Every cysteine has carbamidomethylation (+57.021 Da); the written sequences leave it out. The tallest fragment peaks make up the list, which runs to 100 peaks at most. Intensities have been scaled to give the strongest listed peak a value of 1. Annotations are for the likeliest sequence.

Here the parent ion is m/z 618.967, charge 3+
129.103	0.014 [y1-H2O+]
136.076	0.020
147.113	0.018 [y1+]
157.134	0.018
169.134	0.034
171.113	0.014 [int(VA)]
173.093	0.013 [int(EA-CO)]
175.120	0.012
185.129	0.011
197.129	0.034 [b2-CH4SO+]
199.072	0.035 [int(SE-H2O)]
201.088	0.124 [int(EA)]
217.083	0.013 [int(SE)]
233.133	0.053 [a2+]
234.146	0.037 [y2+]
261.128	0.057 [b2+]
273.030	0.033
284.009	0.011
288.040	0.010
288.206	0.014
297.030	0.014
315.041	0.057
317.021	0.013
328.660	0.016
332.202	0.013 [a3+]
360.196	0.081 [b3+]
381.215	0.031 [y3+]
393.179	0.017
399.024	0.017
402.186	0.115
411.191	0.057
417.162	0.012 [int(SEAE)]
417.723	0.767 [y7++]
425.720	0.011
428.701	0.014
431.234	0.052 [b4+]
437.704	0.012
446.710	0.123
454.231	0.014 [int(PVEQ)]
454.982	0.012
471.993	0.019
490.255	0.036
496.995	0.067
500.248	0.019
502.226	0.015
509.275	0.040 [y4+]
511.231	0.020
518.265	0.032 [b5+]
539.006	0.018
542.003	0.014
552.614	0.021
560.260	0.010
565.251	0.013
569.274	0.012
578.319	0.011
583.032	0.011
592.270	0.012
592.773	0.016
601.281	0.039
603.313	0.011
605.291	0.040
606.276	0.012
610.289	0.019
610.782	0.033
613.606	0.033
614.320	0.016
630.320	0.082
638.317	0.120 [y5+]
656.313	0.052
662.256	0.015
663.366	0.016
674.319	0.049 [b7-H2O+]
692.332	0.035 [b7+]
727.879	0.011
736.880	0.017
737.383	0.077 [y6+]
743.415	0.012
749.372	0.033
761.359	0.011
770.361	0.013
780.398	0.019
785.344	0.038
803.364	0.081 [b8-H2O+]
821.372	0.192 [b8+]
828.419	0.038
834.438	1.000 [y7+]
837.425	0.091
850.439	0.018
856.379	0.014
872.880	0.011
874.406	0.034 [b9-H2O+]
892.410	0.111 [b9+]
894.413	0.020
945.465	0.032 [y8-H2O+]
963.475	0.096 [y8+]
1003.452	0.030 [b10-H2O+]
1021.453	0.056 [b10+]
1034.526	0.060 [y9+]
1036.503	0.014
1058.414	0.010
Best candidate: M[Oxidation]LVASSSEAEPVEQFSK (99%)
Modified residues: oxidation on M1
Explained intensity: 67%
Bonds covered: 14 of 16
Protein's organism: Homo sapiens
Stretches of unproven order: M1-L2

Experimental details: Species: Homo sapiens. These are HCD spectra.